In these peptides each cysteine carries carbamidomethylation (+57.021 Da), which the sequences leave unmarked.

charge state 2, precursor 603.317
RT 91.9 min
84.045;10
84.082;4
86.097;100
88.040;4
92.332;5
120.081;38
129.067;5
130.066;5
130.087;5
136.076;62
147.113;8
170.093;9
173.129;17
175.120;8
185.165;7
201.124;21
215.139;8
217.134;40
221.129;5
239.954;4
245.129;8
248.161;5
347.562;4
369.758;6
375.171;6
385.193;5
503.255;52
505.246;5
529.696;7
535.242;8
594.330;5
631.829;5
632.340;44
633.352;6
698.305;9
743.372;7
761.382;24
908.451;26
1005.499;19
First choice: LSPFEPWTTK, probability 99%
Modified residues: none; Formula: C58H84N12O16; Theoretical neutral mass: 1204.6128 Da; Intensity explained: 70%; Bond coverage: 6 of 9; Species: Mus musculus; Peptide ends: one end was not made by the enzyme; Order not shown by the fragments: L1-S2, P6-T8
Ion assignments: 84.045 [E-H2O immonium] | 84.082 [K-NH3 immonium] | 86.097 [L/I immonium] | 120.081 [F immonium] | 130.087 [y1-NH3] | 147.113 [y1] | 173.129 [a2] | 201.124 [b2] | 217.134 [internal-PF-CO] | 245.129 [internal-PF] | 248.161 [y2] | 503.255 [y8^2] | 632.340 [y5] | 743.372 [y6-H2O] | 761.382 [y6] | 908.451 [y7] | 1005.499 [y8]

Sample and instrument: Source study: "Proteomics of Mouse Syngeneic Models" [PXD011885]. The specimen is from Mus musculus. The proteins had been digested by trypsin. Instrument: Q Exactive (fragmentation by HCD).